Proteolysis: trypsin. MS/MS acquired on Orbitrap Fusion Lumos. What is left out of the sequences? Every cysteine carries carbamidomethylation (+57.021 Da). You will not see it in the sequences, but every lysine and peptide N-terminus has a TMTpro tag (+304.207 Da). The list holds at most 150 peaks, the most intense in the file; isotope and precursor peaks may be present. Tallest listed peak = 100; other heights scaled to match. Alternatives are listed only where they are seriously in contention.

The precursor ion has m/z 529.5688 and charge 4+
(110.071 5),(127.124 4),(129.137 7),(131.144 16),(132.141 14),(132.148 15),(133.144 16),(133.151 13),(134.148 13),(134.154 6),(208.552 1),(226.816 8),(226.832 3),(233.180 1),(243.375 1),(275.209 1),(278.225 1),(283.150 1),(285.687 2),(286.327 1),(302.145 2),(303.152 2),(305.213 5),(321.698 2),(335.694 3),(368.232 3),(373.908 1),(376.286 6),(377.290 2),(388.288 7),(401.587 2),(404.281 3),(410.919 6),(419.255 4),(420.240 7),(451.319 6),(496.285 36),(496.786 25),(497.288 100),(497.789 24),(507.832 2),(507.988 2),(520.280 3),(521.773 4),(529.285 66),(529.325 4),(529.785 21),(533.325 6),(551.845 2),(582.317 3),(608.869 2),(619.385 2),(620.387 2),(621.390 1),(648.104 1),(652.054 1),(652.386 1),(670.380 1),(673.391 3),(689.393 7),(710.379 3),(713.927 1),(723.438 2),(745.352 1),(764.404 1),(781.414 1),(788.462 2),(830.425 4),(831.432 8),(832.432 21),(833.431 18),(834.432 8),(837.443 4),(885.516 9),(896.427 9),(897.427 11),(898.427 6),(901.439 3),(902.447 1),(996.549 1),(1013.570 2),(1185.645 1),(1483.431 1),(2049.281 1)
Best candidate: DIHKQPVSQSLVR
Match confidence: confident
Runners-up: none
Chemical formula: C81[13C]14H161N23[15N]4O26
Monoisotopic mass: 2114.2457 Da
Mass error: +0.2 ppm
Share of listed intensity explained: 26%
Backbone bonds with an ion: 7 of 12
Fragment ions: 110.071: H immonium, 127.124: reporter ion, 129.137: reporter ion, 131.144: reporter ion, 132.141: reporter ion, 132.148: reporter ion, 133.144: reporter ion, 133.151: reporter ion, 134.148: reporter ion, 134.154: reporter ion, 305.213: cleaved tag, 335.694: b3^2, 368.232: b4^3, 410.919: b5^3, 420.240: b1, 533.325: b2, 551.845: b4^2, 670.380: b3, 689.393: y6, 713.927: b7^2, 723.438: y10^2, 788.462: y7, 885.516: y8, 996.549: y9-17, 1013.570: y9